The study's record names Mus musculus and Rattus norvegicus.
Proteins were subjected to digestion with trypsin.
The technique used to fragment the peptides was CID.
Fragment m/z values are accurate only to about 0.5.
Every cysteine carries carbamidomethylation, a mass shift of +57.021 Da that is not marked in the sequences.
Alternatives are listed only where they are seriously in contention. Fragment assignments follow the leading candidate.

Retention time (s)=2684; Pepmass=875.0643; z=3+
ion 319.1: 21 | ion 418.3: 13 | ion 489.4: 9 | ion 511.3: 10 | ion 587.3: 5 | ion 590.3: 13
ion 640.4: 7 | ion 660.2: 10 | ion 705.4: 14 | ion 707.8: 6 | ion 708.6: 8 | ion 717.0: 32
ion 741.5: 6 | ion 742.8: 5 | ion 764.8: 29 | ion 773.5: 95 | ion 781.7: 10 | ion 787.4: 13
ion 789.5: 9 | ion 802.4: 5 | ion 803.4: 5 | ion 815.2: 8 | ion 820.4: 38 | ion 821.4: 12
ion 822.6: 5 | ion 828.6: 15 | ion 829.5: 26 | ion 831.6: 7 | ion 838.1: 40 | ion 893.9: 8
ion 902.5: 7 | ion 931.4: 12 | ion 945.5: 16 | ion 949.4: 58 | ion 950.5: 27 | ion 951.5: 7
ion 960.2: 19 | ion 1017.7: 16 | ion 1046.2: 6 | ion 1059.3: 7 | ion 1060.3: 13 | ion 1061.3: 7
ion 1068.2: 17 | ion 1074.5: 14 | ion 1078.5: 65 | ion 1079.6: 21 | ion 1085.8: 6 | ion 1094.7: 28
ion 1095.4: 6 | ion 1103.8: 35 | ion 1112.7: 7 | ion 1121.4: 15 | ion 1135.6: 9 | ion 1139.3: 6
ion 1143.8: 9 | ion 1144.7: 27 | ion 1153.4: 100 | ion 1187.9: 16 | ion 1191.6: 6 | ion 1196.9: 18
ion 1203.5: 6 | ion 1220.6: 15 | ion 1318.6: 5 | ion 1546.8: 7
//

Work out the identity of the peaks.
319.1 is y3+ +SGR | 418.3 is y4+ +V | 489.4 is y5+ +A | 590.3 is y6+ +T | 705.4 is y7+ +D | 820.4 is y8+ +D | 949.4 is y9+ +E | 1078.5 is y10+ +E | 1191.6 is y11+ +L | 511.3 is b4+ | 640.4 is b5+ +E | 787.4 is b6+ +M[Oxidation] | 945.5 is b8+ +SA | 1074.5 is b9+ +E | 1203.5 is b10+ +E | 1318.6 is b11+ +D | 660.2 is b11++ | 717.0 is b12++ +N | 773.5 is b13++ +L | 838.1 is b14++ +E | 902.5 is b15++ +E | 960.2 is b16++ +D | 1017.7 is b17++ +D | 1068.2 is b18++ +T | 1103.8 is b19++ +A | 1153.4 is b20++ +V | 1196.9 is b21++ +S | 802.4 is y8-H2O+ | 931.4 is y9-H2O+ | 587.3 is y11-H2O++ | 707.8 is b12-H2O++ | 821.4 is y8+ 13C | 950.5 is y9+ 13C | 1079.6 is y10+ 13C

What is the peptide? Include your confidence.
RQILEM[Oxidation]SAEEDNLEEDDTAVSGR 99%

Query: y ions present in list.
y3, y4, y5, y6, y7, y8, y9, y10 and y11.